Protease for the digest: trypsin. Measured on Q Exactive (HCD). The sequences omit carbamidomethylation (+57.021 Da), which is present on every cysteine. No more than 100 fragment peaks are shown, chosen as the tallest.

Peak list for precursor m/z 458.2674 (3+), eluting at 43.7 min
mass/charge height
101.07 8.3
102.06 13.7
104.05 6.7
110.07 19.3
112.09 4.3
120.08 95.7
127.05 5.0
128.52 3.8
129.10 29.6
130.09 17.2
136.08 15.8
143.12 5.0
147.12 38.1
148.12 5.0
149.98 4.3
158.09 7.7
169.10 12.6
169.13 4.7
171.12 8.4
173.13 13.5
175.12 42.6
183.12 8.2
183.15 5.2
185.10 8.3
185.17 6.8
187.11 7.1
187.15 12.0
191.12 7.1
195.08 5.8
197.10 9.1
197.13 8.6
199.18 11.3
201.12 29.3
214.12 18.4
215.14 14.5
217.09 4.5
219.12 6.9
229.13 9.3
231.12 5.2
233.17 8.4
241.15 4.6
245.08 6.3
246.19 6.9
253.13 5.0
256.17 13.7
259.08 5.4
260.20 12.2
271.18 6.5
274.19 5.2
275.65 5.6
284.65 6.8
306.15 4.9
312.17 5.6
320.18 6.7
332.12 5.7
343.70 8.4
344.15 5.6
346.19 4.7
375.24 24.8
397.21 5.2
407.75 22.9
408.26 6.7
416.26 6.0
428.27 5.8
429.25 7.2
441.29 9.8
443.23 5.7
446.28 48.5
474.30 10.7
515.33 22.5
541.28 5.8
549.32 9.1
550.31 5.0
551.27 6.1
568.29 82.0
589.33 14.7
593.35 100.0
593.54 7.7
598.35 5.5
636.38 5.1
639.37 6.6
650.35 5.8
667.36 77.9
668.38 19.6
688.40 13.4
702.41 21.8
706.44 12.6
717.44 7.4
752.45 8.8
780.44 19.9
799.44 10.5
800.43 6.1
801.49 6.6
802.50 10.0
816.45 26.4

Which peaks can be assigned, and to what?
y1 = 175.12, y2 = 274.19, y3 = 375.24, y4 = 446.28, y5 = 593.35, y6 = 706.44, b5 = 568.29, b5^2 = 284.65, b6 = 667.36, b7 = 780.44, b10^2 = 550.31, y1-17 = 158.09, y4-18 = 428.27, y4-17 = 429.25, b5-17 = 551.27, b5-18^2 = 275.65, a1 = 101.07, a7 = 752.45, int(PA) = 169.10, int(TV-28) = 173.13, int(TV-18) = 183.12, int(FA-28) = 191.12, int(TV) = 201.12, int(FA) = 219.12, Imm-R-17 = 112.09, Imm-F = 120.08

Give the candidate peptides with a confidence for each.
* QRPADVIFATVR 0.99

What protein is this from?
DNA replication licensing factor MCM7 (MCM7, P33993), residues 655 to 666.

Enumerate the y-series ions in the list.
y1, y2, y3, y4, y5 and y6.

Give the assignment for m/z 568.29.
Ion b5 is the peak at m/z 568.29: the first 5 residues (QRPAD), charge 1+.